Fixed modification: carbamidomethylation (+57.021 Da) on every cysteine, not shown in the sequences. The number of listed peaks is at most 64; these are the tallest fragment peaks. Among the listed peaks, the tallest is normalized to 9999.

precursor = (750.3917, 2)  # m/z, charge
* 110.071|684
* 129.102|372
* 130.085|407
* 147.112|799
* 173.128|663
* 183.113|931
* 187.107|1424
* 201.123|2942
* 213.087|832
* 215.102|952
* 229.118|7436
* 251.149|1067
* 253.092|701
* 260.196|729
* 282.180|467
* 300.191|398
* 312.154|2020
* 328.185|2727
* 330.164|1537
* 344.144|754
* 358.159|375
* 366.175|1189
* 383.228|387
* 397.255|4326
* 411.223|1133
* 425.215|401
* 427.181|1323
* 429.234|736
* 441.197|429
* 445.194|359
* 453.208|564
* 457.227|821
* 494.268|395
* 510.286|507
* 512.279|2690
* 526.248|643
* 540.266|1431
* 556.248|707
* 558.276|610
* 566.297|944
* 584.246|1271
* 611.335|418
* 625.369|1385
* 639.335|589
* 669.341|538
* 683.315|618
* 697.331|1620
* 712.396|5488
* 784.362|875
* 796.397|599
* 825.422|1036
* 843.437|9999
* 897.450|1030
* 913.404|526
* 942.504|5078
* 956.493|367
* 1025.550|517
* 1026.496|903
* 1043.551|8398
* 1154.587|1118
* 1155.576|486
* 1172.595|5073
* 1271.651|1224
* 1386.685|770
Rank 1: LDVETVMSIDHLK
Est. probability: 0.99
Chemical formula: C65H110N16O22S
Precursor mass error: -0.9 ppm
Cleavages seen: 12 of 12
Observed mass: 1498.769 Da
Residues the ladder does not order: none
Explained peaks:
immonium H	110.07
y1-18	129.10
y1-17	130.09
y1	147.11
DV-28 internal	187.11
a2	201.12
DV internal	215.10
b2	229.12
HL internal	251.15
DH internal	253.09
y2	260.20
a3	300.19
VET-18 internal	312.15
b3	328.19
VET internal	330.16
DVE internal	344.14
IDH internal	366.18
y3	397.26
a4	429.23
DVET internal	445.19
SIDH internal	453.21
b4	457.23
y4-18	494.27
y4	512.28
b5-18	540.27
b5	558.28
y5	625.37
b6-18	639.34
y6	712.40
y7-18	825.42
y7	843.44
y8	942.50
y9-18	1025.55
y9	1043.55
y10-18	1154.59
y10-17	1155.58
y10	1172.60
y11	1271.65
y12	1386.69

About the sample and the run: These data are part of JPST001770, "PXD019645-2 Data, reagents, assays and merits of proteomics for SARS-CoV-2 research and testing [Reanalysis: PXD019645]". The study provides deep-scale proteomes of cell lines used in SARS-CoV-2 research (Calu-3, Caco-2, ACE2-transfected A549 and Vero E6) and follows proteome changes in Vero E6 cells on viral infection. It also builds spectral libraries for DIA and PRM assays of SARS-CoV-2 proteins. Digestion of the proteins employed trypsin. The instrument used was Orbitrap Fusion Lumos.